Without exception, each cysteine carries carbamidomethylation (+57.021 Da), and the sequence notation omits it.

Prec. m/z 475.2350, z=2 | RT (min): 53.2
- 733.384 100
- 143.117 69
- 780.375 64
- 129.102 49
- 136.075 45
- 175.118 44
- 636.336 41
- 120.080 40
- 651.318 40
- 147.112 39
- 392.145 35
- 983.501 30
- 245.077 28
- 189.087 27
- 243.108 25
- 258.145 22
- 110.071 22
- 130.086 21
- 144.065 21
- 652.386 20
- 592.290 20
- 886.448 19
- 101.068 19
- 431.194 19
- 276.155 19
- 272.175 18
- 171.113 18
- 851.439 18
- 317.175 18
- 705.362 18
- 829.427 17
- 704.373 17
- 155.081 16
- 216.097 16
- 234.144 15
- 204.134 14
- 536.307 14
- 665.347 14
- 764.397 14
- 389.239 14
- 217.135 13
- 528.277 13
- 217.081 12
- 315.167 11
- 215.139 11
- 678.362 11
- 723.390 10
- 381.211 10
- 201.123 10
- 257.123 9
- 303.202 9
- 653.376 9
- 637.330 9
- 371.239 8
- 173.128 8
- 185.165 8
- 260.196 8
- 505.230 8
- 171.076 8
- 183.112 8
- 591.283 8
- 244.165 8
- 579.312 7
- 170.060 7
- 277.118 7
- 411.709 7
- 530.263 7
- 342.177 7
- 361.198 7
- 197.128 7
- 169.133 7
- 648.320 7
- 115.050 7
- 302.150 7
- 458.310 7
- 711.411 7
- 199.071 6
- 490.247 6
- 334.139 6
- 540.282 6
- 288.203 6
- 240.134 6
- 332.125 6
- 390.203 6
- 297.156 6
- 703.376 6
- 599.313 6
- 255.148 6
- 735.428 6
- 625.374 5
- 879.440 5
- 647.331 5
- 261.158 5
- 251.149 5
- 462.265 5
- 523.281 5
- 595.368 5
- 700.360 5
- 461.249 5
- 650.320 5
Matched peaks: imm. F at 120.080 | y1-H2O at 129.102 | y1-NH3 at 130.086 | y1 at 147.112 | a2 at 189.087 | b2-H2O at 199.071 | y2 at 204.134 | b2 at 217.081 | PGF internal at 302.150 | y3 at 303.202 | GFE internal at 334.139 | PGFE internal at 431.194 | PGFEV internal at 530.263 | y5 at 579.312 | y6 at 636.336 | y7 at 733.384
Likeliest peptide: DTPGFEVGK
Confidence in the match: very high, 98%
Mods: none
Formula: C42H64N10O15
Monoisotopic mass: 948.4553 Da
Error: +0.2 ppm
Cleavages seen: 6 of 8
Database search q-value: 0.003
Looks chimeric with: AVDEFIEK [z=2] - b2 at 171.113 | y2 at 276.155 | y3 at 389.239 | y4 at 536.307 | y5 at 665.347 | y6 at 780.375 | y7 at 879.440

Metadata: Conditions of this sample: organism: Cuerna striata; material: spermatostyles (pooled from several males); extract: SDS-PAGE gel slice, in-gel tryptic digest; fraction: gel slice 3. Cleaved with trypsin. Instrument: Orbitrap Fusion Lumos.